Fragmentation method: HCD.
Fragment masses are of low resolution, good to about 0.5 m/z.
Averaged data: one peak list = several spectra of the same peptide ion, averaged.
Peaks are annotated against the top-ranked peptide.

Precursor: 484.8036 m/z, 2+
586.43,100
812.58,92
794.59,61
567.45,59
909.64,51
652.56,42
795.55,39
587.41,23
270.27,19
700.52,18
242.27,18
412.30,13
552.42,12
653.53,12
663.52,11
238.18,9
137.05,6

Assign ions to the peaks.
586.43 -> y5+, 812.58 -> y7+ +LL, 270.27 -> b2+ +RL, 567.45 -> b5+ +LPS, 794.59 -> b7+ +LN, 663.52 -> b6-NH3+, 242.27 -> a2+, 652.56 -> a6+, 587.41 -> y5+ isotope, 795.55 -> b7+ isotope

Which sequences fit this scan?
RLLPSLNR
Probability correct: 99%
Alternative assignments: none

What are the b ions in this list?
b2, b5 and b7.

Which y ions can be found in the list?
y5 and y7.

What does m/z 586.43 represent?
The ion observed at m/z 586.43 is y5+. It represents the last 5 residues (PSLNR), charge 1+.